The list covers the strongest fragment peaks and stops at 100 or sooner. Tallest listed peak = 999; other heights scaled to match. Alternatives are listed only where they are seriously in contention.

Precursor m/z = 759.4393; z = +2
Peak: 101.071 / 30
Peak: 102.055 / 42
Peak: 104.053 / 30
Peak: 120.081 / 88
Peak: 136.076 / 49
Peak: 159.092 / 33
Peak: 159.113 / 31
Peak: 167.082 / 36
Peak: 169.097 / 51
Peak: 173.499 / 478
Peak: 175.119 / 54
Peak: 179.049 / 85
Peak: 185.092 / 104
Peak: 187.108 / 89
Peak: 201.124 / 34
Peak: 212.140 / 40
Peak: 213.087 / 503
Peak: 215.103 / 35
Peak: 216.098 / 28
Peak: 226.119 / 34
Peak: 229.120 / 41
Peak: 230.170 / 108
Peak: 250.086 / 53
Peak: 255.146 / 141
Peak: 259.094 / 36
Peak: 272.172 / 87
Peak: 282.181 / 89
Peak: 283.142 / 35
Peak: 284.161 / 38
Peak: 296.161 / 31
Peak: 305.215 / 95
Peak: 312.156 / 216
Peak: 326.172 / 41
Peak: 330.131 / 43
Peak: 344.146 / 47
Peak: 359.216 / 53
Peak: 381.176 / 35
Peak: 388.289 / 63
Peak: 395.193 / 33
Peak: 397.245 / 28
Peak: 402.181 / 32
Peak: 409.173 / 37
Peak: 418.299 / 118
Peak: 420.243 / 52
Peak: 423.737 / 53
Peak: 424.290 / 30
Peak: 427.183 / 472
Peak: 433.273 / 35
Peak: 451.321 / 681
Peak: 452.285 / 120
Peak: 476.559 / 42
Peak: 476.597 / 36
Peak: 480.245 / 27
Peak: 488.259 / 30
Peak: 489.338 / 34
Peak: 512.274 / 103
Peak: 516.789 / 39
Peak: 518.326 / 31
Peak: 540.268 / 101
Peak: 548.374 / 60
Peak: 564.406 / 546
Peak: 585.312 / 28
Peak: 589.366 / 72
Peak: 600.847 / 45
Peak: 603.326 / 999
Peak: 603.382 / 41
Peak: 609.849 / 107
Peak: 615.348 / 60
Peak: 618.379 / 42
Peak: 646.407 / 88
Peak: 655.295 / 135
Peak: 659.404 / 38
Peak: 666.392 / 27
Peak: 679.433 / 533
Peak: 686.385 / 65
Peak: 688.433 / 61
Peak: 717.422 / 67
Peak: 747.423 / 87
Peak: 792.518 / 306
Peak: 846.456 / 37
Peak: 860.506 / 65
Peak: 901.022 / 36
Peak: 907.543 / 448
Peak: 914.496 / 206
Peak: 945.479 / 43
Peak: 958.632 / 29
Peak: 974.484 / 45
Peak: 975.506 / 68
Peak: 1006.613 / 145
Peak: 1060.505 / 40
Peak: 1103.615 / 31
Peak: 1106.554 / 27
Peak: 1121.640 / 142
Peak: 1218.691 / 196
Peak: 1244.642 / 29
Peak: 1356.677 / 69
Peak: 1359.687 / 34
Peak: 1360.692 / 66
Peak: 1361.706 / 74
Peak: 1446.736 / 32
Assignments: 451.321 -> y1 +K(+304.21) | 564.406 -> y2 +L | 679.433 -> y3 +D | 792.518 -> y4 +L | 907.543 -> y5 +D | 1006.613 -> y6 +V | 1121.640 -> y7 +D | 1218.691 -> y8 +P | 609.849 -> y8^2 | 666.392 -> y9^2 +L | 187.108 -> b2 +VS | 397.245 -> b4 +LP | 512.274 -> b5 +D | 600.847 -> y8-H2O^2 | 169.097 -> b2-H2O | 282.181 -> b3-H2O | 159.113 -> a2 | 312.156 -> internal-PDV | 326.172 -> internal-LPD | 330.131 -> internal-DVD | 344.146 -> internal-DLD | 427.183 -> internal-PDVD | 540.268 -> internal-PDVDL | 655.295 -> internal-PDVDLD | 305.215 -> whole tag
Interpretation: VSLPDVDLDLK(+304.21)
Estimated probability: 99%
Molecular formula: C62[13C]7H117N13[15N]2O22
Calculated monoisotopic mass: 1516.8673 Da
Error: -2.2 ppm
Share of listed intensity explained: 45%
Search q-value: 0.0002
Taxon: Mus musculus
Residues whose order the peaks leave open: V1-S2

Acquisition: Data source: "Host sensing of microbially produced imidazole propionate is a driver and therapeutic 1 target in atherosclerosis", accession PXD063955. The specimen is from Mus musculus. Proteins were subjected to digestion with trypsin. The fragmentation method was HCD, and the measurements were made on Orbitrap Fusion.